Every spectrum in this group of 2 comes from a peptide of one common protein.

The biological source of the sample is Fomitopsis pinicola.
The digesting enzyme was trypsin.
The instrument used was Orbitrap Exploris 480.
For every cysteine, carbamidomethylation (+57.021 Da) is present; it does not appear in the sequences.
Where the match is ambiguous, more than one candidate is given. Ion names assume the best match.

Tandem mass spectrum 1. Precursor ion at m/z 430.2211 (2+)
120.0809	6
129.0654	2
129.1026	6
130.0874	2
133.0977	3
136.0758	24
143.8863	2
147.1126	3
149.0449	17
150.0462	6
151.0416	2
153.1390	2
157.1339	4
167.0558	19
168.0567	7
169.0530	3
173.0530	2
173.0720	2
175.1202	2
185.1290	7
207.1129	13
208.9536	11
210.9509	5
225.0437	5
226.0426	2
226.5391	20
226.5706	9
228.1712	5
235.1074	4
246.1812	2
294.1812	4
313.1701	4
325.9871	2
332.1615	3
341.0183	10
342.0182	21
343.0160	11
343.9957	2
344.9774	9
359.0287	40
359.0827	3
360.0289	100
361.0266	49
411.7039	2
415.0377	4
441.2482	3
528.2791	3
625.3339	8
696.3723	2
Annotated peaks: immonium Y at 136.0758, a2 at 207.1129, y5 at 625.3339, y1-H2O at 129.1026, immonium F at 120.0809, y5^2+ at 313.1701, b2 at 235.1074, y2 at 294.1812, y3 at 441.2482, y1 at 147.1126, b3 at 332.1615, y4 at 528.2791, y6 at 696.3723, y1-NH3 at 130.0874
Candidate peptides:
#1 YAPSFFK (0.99)

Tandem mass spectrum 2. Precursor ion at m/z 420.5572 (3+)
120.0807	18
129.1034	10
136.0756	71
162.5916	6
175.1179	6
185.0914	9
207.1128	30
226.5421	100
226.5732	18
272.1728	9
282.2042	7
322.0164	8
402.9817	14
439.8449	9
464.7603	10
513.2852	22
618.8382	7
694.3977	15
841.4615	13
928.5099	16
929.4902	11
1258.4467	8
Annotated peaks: immonium Y at 136.0756, a2 at 207.1128, y8^2+ at 513.2852, immonium F at 120.0807, y7 at 928.5099, y5 at 694.3977, y6 at 841.4615, y7^2+ at 464.7603, y2 at 272.1728, internal PS at 185.0914, y1 at 175.1179
Candidate peptides:
#1 YAPSFFKFPR (0.99)

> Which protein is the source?
Epoxide hydrolase N-terminal domain-containing protein (FOMPIDRAFT_1165064, S8E1H1, Fomitopsis schrenkii).

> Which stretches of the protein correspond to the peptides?
YAPSFFK (208-214), YAPSFFKFPR (208-217).

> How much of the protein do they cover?
That is 10 of 400 residues, so 2%.